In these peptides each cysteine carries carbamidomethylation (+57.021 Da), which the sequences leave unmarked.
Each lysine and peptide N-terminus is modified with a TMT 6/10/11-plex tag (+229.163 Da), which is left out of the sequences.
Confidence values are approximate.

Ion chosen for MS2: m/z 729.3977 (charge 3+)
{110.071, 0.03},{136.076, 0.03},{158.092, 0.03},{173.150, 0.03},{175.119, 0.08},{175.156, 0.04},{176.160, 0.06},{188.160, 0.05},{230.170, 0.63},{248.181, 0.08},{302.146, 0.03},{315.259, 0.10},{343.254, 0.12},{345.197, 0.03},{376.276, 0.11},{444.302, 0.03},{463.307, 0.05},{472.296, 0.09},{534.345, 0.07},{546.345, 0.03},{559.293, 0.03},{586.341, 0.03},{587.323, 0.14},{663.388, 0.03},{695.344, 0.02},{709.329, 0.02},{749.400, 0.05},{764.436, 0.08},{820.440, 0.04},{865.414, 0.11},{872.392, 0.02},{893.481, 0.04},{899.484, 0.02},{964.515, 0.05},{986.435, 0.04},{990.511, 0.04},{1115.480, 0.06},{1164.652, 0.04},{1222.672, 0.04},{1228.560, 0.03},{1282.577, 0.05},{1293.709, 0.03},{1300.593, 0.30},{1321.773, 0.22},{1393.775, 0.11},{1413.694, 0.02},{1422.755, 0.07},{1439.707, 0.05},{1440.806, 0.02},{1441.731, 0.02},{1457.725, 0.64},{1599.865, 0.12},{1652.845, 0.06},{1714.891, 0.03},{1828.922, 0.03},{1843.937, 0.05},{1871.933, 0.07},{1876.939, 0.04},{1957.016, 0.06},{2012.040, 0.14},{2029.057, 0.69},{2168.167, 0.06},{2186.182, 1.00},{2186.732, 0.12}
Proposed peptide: LEDYDKAETEASK
Assignment confidence: 0.99
Also possible: -
Precursor mass error: -0.5 ppm; Bond coverage: 11 of 12; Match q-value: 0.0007; Protein: Protein unc-45 homolog A (UNC45A, Q9H3U1); Position in protein: 71-83; Species: Homo sapiens; Neutral mass: 2185.171 Da; Order not fixed by the main ion series: Y4-D5
Annotation: imm Y (136.076) | whole tag (230.170) | a1 (315.259) | b1 (343.254) | y1 (376.276) | a2 (444.302) | y2 (463.307) | b2 (472.296) | y3 (534.345) | b3 (587.323) | y4 (663.388) | y5 (764.436) | b5 (865.414) | y6 (893.481) | y7 (964.515) | b6 (1222.672) | b7 (1293.709) | y8 (1321.773) | b8 (1422.755) | y10 (1599.865) | b10 (1652.845) | y11 (1714.891) | y12 (1843.937) | p (2186.182)

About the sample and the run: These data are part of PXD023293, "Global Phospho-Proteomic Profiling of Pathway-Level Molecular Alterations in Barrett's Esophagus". Source species: Homo sapiens. Recorded for this sample: material: esophageal biopsy; multiplexed: Barrett's esophagus, paired adjacent normal and non-Barrett's control biopsies. The protease here was trypsin. The data come from Q Exactive HF-X. Multiply charged fragments may be listed at their singly charged m/z, since the data were charge-deconvoluted.